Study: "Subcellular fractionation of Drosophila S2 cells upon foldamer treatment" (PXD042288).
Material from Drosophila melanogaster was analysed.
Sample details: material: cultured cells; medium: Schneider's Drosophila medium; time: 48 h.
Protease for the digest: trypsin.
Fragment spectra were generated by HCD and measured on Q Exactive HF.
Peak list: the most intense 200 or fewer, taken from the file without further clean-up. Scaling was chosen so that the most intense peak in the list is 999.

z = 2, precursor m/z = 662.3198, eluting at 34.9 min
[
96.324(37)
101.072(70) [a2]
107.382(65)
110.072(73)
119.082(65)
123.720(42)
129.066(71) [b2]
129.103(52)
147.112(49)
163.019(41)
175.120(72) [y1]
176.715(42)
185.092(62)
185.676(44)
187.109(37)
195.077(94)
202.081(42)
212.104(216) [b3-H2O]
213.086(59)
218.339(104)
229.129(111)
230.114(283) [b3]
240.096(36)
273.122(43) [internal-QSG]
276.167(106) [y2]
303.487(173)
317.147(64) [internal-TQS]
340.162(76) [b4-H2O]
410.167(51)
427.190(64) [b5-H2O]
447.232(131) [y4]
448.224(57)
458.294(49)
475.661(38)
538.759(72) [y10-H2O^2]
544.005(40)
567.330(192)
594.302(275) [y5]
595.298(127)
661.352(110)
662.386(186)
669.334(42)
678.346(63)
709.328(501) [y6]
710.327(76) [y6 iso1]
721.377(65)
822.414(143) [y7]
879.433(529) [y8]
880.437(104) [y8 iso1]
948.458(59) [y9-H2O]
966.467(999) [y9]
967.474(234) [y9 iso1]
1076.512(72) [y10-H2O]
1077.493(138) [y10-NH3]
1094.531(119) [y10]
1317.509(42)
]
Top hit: GATQSGIN(+0.98)FGNTR
Probability: 99%
Modified residues: deamidation on N8; Calculated mass: 1322.6215 Da; Error: +2.7 ppm; Source protein: Transgelin (Chd64, Q9VZI1); Position in protein: 174-186; Organism: Drosophila melanogaster; Measured neutral mass: 1322.625 Da; Stretches of unproven order: G1-A2, G10-N11